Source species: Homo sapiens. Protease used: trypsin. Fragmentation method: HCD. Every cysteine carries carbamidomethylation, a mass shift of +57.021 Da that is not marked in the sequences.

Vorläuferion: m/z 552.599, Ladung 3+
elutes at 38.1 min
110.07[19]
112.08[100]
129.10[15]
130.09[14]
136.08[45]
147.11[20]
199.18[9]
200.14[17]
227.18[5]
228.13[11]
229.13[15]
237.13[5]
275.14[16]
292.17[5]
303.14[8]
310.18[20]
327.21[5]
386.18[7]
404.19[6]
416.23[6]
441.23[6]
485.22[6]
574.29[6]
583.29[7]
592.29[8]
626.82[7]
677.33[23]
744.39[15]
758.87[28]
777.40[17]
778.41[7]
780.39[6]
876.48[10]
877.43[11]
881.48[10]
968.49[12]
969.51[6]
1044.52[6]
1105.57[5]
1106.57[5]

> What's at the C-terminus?
K, lysine.

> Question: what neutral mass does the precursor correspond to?
The m/z less the proton mass (1.00728), all multiplied by 3, is 1654.775 Da.

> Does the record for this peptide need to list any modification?
Yes. Modification(s): acetylation on the N-terminus.

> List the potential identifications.
#1 [Acetyl]-PYTFHSHGITYYK, probability 99%

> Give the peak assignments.
110.07: H immonium
112.08: a1
129.10: y1-18
130.09: y1-17
136.08: Y immonium
147.11: y1
237.13: y3^2
275.14: a2
292.17: y2-18
303.14: b2
310.18: y2
386.18: internal TFH
404.19: b3
441.23: y7^2
485.22: b8^2
574.29: y4
583.29: b10-18^2
592.29: b10^2
626.82: y10^2
677.33: y11^2
744.39: y6
758.87: y12^2
968.49: y8
1105.57: y9
1106.57: y9 iso1

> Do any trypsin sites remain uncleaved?
The peptide contains none.

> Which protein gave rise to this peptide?
Ceruloplasmin (CP, P00450), residues 116 to 128.

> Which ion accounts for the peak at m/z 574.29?
Ion y4 is the peak at m/z 574.29: the last 4 residues (TYYK), charge 1+.

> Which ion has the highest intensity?
Peak m/z 112.08 -> a1: the first residue (P), charge 1+, minus CO.